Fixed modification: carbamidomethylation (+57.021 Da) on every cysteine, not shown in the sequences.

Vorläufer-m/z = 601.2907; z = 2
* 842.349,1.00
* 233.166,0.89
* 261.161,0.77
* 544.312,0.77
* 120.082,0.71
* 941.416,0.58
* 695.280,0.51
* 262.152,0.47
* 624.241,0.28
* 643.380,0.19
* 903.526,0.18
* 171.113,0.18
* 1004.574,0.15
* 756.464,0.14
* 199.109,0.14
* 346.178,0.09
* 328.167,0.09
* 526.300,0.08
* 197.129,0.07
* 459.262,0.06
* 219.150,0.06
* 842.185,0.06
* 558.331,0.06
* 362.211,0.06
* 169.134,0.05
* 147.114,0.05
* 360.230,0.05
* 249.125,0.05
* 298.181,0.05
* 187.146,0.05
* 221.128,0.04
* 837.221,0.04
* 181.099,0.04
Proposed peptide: FLVFACSDSR 99%
Mods: only the fixed ones; Intensity explained: 66%; Bonds covered: 5 of 9; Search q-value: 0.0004; Precursor neutral mass: 1200.567 Da
Fragment assignments: 120.08 [F immonium] | 233.17 [a2] | 261.16 [b2] | 262.15 [y2] | 360.23 [b3] | 624.24 [y5] | 695.28 [y6] | 842.35 [y7] | 941.42 [y8]

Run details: Sampled organism(s): Arabidopsis thaliana. Sample details: strain: Col-0; genotype: wild type; material: seedlings (cotyledons); treatment: lincomycin; time: 6 days after sowing; extract: soluble protein fraction. The proteins underwent trypsin digestion. Instrument used: Q Exactive.